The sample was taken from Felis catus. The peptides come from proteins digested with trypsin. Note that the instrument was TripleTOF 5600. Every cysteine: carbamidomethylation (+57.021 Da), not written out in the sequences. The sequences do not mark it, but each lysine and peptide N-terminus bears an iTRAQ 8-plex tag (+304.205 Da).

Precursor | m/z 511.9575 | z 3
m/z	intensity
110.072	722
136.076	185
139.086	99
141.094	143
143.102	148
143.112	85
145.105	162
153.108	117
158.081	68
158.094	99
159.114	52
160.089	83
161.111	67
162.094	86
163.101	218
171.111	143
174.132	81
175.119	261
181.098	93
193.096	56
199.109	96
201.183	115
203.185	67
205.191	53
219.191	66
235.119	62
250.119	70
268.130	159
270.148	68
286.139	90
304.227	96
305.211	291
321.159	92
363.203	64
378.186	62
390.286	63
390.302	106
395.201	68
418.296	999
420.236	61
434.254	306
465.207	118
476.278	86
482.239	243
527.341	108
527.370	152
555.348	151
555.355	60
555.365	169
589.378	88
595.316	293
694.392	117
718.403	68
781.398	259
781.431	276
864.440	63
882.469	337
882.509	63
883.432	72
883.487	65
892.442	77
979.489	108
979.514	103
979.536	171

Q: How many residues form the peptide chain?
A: 11 residues.

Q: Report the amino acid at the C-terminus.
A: Arginine [R].

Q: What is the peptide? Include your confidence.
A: IHPTSVISGYR [99%]

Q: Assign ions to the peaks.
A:
| m/z | ion |
|---|---|
| 175.119 | y1+ |
| 395.201 | y3+ |
| 482.239 | y4+ |
| 595.316 | y5+ |
| 694.392 | y6+ |
| 781.431 | y7+ |
| 882.469 | y8+ |
| 979.514 | y9+ |
| 418.296 | b1+ |
| 555.355 | b2+ |
| 158.094 | y1-NH3+ |
| 321.159 | y2-NH3+ |
| 465.207 | y4-NH3+ |
| 864.440 | y8-H2O+ |
| 390.302 | a1+ |
| 527.370 | a2+ |
| 171.111 | int. PT-CO |
| 181.098 | int. PT-H2O |
| 199.109 | int. PT |
| 235.119 | int. HP |
| 268.130 | int. PTS-H2O |
| 286.139 | int. PTS |
| 110.072 | imm. H |
| 136.076 | imm. Y |
| 305.211 | tag ion |